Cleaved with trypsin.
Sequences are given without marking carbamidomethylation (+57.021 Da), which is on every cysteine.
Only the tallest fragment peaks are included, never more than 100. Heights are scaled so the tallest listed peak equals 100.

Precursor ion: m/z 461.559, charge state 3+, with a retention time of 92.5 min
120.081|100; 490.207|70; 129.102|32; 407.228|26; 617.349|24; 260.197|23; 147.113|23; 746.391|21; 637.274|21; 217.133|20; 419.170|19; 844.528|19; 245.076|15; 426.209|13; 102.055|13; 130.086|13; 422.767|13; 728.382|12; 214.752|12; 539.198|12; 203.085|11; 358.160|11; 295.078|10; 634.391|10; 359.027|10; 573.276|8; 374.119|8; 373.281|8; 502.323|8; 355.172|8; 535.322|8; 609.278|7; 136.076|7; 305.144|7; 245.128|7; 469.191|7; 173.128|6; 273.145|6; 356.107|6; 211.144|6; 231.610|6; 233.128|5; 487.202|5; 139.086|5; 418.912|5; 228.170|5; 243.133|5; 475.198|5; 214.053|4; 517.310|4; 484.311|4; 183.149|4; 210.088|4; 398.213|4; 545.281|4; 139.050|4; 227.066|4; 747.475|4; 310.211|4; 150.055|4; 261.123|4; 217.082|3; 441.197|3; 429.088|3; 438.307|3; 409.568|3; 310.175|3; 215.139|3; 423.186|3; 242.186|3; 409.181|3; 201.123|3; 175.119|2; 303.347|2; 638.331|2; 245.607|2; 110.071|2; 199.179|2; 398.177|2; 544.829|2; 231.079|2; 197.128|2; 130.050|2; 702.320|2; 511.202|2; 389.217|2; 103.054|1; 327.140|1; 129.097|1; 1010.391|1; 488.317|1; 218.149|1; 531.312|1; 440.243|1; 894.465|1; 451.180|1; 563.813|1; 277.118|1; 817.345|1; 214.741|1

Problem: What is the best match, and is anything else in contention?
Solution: {"M(+15.99)RDAFEDELLK": "99%"}

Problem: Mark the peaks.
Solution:
147.113 → y1
260.197 → y2
373.281 → y3
502.323 → y4
617.349 → y5
746.391 → y6
419.170 → b3
210.088 → b3^2
490.207 → b4
245.607 → b4^2
637.274 → b5
1010.391 → b8
129.102 → y1-H2O
130.086 → y1-NH3
242.186 → y2-H2O
484.311 → y4-H2O
728.382 → y6-H2O
355.172 → b3-CH4SO
426.209 → b4-CH4SO
573.276 → b5-CH4SO
702.320 → b6-CH4SO
817.345 → b7-CH4SO
609.278 → a5
215.139 → EL-CO internal
217.082 → ED-CO internal
227.066 → ED-H2O internal
243.133 → EL internal
245.076 → ED internal
277.118 → FE internal
356.107 → EDE-H2O internal
358.160 → DEL internal
374.119 → EDE internal
487.202 → EDEL internal
102.055 → E immonium
120.081 → F immonium

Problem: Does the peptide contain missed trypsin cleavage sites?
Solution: Missed cleavages: 1; C-terminal to R2.

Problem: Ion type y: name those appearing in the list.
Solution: y1, y2, y3, y4, y5 and y6.

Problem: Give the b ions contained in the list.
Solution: b3, b4, b5 and b8.

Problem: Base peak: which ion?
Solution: m/z 120.081 is identified as F immonium, representing the immonium ion of phenylalanine.